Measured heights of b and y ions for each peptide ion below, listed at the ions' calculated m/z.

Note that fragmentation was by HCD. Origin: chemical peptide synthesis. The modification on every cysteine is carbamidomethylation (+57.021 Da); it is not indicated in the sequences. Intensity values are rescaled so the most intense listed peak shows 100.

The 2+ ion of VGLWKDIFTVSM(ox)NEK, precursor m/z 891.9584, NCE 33
147.1128 29 y1
157.0972 6 b2
270.1812 56 b3
276.1554 17 y2
390.1983 40 y3
456.2605 65 b4
537.2337 29 y4
584.3555 16 b5
624.2657 89 y5
664.3317 31 y11++
699.3824 58 b6
723.3342 36 y6
757.3714 22 y12++
812.4665 42 b7
824.3818 58 y7
842.4242 17 y14++
959.5349 22 b8
971.4503 74 y8
1060.5826 21 b9
1084.5343 36 y9
1159.6510 15 b10
1199.5613 100 y10
1246.6830 7 b11
1327.6562 45 y11

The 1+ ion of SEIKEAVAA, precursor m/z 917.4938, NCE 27
217.0819 12 b2
330.1660 15 b3
458.2609 7 b4
587.3035 39 b5
588.3351 16 y6
658.3406 74 b6
701.4192 9 y7
757.4091 100 b7
828.4462 52 b8

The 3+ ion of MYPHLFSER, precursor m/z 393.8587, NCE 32
175.1190 24 y1
295.1111 3 b2
304.1616 3 y2
391.1936 27 y3
394.7061 80 y6++
443.2325 23 y7++
524.7642 2 y8++
529.2228 1 b4
538.2620 89 y4
651.3461 100 y5
788.4050 28 y6
885.4577 3 y7